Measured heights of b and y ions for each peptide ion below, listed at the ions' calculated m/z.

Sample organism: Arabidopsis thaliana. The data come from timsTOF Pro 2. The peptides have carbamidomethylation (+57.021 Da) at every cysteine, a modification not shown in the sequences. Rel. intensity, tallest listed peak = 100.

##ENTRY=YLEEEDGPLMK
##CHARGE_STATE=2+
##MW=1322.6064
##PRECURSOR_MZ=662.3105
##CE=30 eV
mz           Height       Annotation
======================================
277.155      89           b2
278.153      100          y2
545.312      76           y5
660.339      96           y6
664.282      85           b5
789.381      50           y7
918.424      53           y8
1046.468     41           b9
1047.466     77           y9
1160.550     71           y10
$$$$

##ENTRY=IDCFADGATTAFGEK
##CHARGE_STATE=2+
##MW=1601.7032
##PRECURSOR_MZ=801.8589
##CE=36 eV
mz           Height       Annotation
======================================
333.177      49           y3
389.149      87           b3
480.245      10           y4
551.282      48           y5
652.330      100          y6
753.378      68           y7
850.340      74           b8
881.436      61           y9
996.463      44           y10
1067.500     81           y11
1214.569     42           y12
$$$$

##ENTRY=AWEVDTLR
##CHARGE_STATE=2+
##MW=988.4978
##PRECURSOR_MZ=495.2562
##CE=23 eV
mz           Height       Annotation
======================================
387.166      57           b3
389.251      61           y3
504.278      75           y4
603.346      47           y5
732.389      100          y6
$$$$

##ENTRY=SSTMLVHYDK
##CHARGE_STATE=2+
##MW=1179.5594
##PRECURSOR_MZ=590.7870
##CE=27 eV
mz           Height       Annotation
======================================
407.159      77           b4
425.203      58           y3
520.244      66           b5
562.262      100          y4
661.330      51           y5
756.371      80           b7
774.414      70           y6
905.455      86           y7
1006.503     74           y8
$$$$

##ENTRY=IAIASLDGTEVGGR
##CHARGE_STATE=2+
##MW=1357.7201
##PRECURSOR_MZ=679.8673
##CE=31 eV
mz           Height       Annotation
======================================
298.213      42           b3
388.230      17           y4
456.282      62           b5
517.273      24           y5
569.366      55           b6
618.321      44           y6
675.342      100          y7
790.369      33           y8
903.453      71           y9
990.485      93           y10
1061.522     44           y11
1070.573     60           b11
1174.606     32           y12
$$$$

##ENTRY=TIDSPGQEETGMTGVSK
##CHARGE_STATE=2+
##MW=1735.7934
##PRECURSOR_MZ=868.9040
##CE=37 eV
mz           Height       Annotation
======================================
330.166      49           b3
390.235      70           y4
417.198      63           b4
491.282      98           y5
679.344      77           y7
699.331      61           b7
780.392      68           y8
828.373      88           b8
909.435      9            y9
1038.477     82           y10
1058.464     83           b10
1166.536     79           y11
1246.526     100          b12
1320.610     29           y13
1407.642     34           y14
1522.669     41           y15
1590.695     91           b16
$$$$

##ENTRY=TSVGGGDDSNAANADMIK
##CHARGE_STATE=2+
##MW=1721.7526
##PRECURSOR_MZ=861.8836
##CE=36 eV
mz           Height       Annotation
======================================
391.237      86           y3
506.264      58           y4
574.247      76           b7
691.344      68           y6
762.381      100          y7
833.419      62           y8
890.349      22           b10
1032.423     68           b12
1034.494     41           y10
1146.466     96           b13
1321.569     73           y13
1378.590     36           y14
1435.612     50           y15
$$$$

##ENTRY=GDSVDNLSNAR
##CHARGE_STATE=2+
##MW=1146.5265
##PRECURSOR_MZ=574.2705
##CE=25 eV
mz           Height       Annotation
======================================
359.156      32           b4
360.199      29           y3
447.231      73           y4
474.183      18           b5
560.315      74           y5
674.358      21           y6
701.310      20           b7
789.385      100          y7
888.453      32           y8
975.485      14           y9
$$$$

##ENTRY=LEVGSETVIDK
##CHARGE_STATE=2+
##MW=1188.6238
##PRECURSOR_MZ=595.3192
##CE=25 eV
mz           Height       Annotation
======================================
243.134      100          b2
342.202      63           b3
375.224      90           y3
486.256      98           b5
575.340      71           y5
704.383      49           y6
791.415      76           y7
848.436      76           y8
947.504      79           y9
1076.547     18           y10
$$$$

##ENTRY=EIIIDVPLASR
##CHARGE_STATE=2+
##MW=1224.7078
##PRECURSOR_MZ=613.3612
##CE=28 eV
mz           Height       Annotation
======================================
333.188      33           y3
469.302      49           b4
543.325      74           y5
584.329      29           b5
642.393      25           y6
757.420      100          y7
870.504      44           y8
983.588      15           y9
$$$$

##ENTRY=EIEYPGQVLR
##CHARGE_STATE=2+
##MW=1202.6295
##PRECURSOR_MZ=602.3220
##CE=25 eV
mz           Height       Annotation
======================================
288.203      46           y2
372.177      25           b3
387.271      55           y3
515.330      21           y4
572.352      39           y5
669.404      100          y6
832.468      64           y7
961.510      43           y8
1029.525     33           b9
$$$$

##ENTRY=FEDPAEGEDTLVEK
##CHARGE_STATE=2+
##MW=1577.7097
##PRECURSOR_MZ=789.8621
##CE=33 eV
mz           Height       Annotation
======================================
392.145      96           b3
488.308      83           y4
689.278      85           b6
704.383      87           y6
833.425      100          y7
890.447      82           y8
1019.489     53           y9
1090.526     56           y10
1187.579     67           y11
1302.606     94           y12
$$$$